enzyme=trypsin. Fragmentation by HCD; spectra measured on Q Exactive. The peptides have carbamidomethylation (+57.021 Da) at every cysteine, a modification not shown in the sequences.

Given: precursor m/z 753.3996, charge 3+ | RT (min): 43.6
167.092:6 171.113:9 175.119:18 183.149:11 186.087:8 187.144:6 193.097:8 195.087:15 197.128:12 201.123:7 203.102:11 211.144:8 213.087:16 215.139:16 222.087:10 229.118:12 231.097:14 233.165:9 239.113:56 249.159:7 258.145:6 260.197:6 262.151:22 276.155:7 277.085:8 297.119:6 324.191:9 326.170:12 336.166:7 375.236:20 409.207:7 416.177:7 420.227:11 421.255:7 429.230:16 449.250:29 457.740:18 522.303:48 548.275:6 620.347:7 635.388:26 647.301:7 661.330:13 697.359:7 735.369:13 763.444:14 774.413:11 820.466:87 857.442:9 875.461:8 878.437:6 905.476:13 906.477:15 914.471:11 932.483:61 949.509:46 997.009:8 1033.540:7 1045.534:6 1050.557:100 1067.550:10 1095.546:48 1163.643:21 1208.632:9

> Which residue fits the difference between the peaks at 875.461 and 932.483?
Gap of 57.022 observed, consistent with residue mass 57.021 for glycine (G).

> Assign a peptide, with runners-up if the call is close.
THPIPDLTGYITEGQIFLSR, 99%

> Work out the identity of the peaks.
{"y1": 175.119, "int PI-CO": 183.149, "int GQ": 186.087, "int LT-CO": 187.144, "int LT-H2O": 197.128, "int LS": 201.123, "int TE-CO": 203.102, "int PI": 211.144, "int PD": 213.087, "int LT": 215.139, "int DL": 229.118, "int TE": 231.097, "b2": 239.113, "y2": 262.151, "int IPD": 326.170, "b3": 336.166, "y3": 375.236, "int TEGQ": 416.177, "a4": 421.255, "b8-H2O++": 429.230, "b4": 449.250, "b9-H2O++": 457.740, "y4": 522.303, "b10++": 548.275, "y5": 635.388, "int PDLTGY": 647.301, "b6": 661.330, "y6": 763.444, "b7": 774.413, "y7": 820.466, "b8": 875.461, "y16++": 905.476, "b9-H2O": 914.471, "b9": 932.483, "y8": 949.509, "y9": 1050.557, "a10": 1067.550, "b10": 1095.546, "y10": 1163.643, "b11": 1208.632}